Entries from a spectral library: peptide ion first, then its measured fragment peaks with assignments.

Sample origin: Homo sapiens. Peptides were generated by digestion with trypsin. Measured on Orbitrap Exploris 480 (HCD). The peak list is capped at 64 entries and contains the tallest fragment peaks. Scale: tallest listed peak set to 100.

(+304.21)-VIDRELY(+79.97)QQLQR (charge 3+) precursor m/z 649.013
101.071: 22 = imm. Q;
102.055: 14 = imm. E;
110.071: 15;
112.087: 14 = imm. R-NH3;
115.086: 9;
116.070: 13;
120.081: 18;
136.075: 21 = imm. Y;
158.092: 9 = y(1)-NH3;
175.119: 65 = y(1);
216.042: 18 = imm. Y(ph);
286.151: 8 = y(2)-NH3;
303.177: 16 = y(2);
305.214: 10 = whole tag;
343.108: 8;
394.751: 12 = b(4) 2+;
404.282: 20 = b(1);
416.261: 11 = y(3);
445.275: 7;
451.320: 10;
492.295: 8;
507.213: 8;
515.814: 8 = b(6) 2+;
544.320: 12 = y(4);
584.836: 8;
616.353: 47 = parent-H3PO4 3+;
617.339: 12;
622.357: 100;
632.392: 15 = b(3);
637.328: 16 = b(7) 2+;
643.009: 28 = parent-H2O 3+;
657.321: 55 = y(9) 2+;
672.377: 18 = y(5);
687.360: 7;
701.358: 18 = b(8) 2+;
725.403: 10;
751.389: 12;
765.386: 32 = b(9) 2+;
768.412: 9;
771.375: 8 = y(11) 2+;
799.418: 10;
821.928: 11 = b(10) 2+;
835.442: 12;
843.456: 9;
843.956: 12;
845.962: 15;
846.463: 19;
852.463: 16;
854.971: 21;
867.962: 7;
883.934: 7;
884.434: 22;
885.958: 11 = b(11) 2+;
886.443: 14;
886.942: 21;
891.947: 9;
892.445: 20;
892.946: 47;
894.952: 48;
900.509: 14 = b(5)-NH3;
907.945: 9;
915.406: 21 = y(6);
1028.490: 18 = y(7);
1139.521: 15 = y(8)-H2O
Est. probability: 0.99

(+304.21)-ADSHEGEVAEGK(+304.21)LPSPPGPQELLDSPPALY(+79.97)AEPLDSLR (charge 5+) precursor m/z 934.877
102.055: 8 = imm. E;
110.071: 9 = imm. H;
120.081: 9;
136.076: 11 = imm. Y;
169.097: 6 = internal-PA;
175.119: 7 = y(1);
183.149: 6;
185.092: 7 = internal-PS;
216.042: 8 = imm. Y(ph);
226.119: 6 = internal-PQ;
266.150: 8 = internal-PPA;
355.162: 6 = internal-PQE;
357.121: 6 = internal-LY(+79.97);
375.235: 16 = y(3);
379.234: 6 = internal-PPAL;
422.710: 6 = b(5) 2+;
439.739: 9;
451.319: 28;
491.279: 11 = b(2);
501.744: 6;
515.742: 28 = b(7) 2+;
522.357: 37;
565.276: 22 = b(8) 2+;
600.795: 15 = b(9) 2+;
606.289: 13 = internal-PPGPQE;
606.987: 27 = b(12) 3+;
644.682: 30 = b(13) 3+;
665.316: 14 = b(10) 2+;
669.425: 15;
681.355: 11;
700.040: 13;
700.398: 35 = y(6);
706.043: 18 = b(15) 3+;
712.844: 12 = y(12) 2+;
713.346: 13 = y(12) 2+ 13C;
719.372: 8;
761.370: 100 = y(13) 2+;
765.386: 27;
790.371: 7;
829.440: 12 = y(7);
832.453: 6;
900.477: 15 = y(8);
907.802: 13 = b(21) 3+;
908.136: 25 = b(21) 3+ 13C;
909.976: 21 = b(12) 2+;
910.478: 29 = b(12) 2+ 13C;
945.499: 6 = b(22) 3+;
945.831: 12 = b(22) 3+ 13C;
947.482: 16;
952.521: 8;
966.518: 50 = b(13) 2+;
1021.869: 9;
1034.514: 8;
1044.875: 7;
1045.065: 7;
1049.556: 19 = b(15)-H2O 2+;
1058.561: 43 = b(15) 2+;
1143.507: 12 = y(9);
1256.591: 10 = y(10);
1327.629: 6 = y(11);
1372.640: 6;
1424.681: 26 = y(12);
1521.734: 10 = y(13);
1522.738: 11 = y(13) 13C
Est. probability: 0.99